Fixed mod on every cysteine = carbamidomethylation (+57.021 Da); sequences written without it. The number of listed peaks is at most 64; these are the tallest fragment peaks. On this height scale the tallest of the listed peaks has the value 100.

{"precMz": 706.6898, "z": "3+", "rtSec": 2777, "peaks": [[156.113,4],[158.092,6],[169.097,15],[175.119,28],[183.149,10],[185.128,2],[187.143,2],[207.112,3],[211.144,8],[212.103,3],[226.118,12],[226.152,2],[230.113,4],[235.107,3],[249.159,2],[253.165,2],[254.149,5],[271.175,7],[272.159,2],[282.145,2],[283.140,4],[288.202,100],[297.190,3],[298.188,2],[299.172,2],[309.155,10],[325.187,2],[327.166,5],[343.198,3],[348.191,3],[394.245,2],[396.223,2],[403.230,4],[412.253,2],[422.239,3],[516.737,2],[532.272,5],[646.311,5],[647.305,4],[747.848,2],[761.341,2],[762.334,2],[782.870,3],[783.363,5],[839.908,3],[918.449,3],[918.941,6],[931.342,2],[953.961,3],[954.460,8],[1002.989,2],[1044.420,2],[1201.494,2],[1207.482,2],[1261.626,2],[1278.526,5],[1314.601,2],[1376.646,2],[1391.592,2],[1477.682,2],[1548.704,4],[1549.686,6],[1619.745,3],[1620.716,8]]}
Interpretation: LPAGTIAYLAN[Deamidated]RDDNEDLR (prob. 95%)
Modified residues: deamidation on N11
Calculated monoisotopic mass: 2117.0389 Da
Explained intensity: 74%
Cleavages seen: 13 of 18
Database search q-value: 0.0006
Annotated peaks: 158.092 y_1-NH3, 169.097 internal PA, 175.119 y_1, 183.149 a_2, 185.128 internal IA, 207.112 internal AY-CO, 211.144 b_2, 212.103 internal AGT-H2O, 226.118 internal PAG, 230.113 internal AGT, 235.107 internal AY, 254.149 internal GTI-H2O, 271.175 y_2-NH3, 272.159 internal GTI, 288.202 y_2, 327.166 internal PAGT, 343.198 internal AGTI, 348.191 internal IAY, 403.230 y_3, 422.239 b_5-H2O, 516.737 y_8++, 532.272 y_4, 646.311 y_5, 747.848 y_12++, 761.341 y_6, 783.363 y_13++, 839.908 y_14++, 918.941 y_16++, 954.460 y_17++, 1002.989 y_18++, 1201.494 y_10-NH3, 1314.601 y_11-NH3, 1548.704 y_13-NH3

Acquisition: The proteins had been digested by trypsin. Fragmentation: HCD.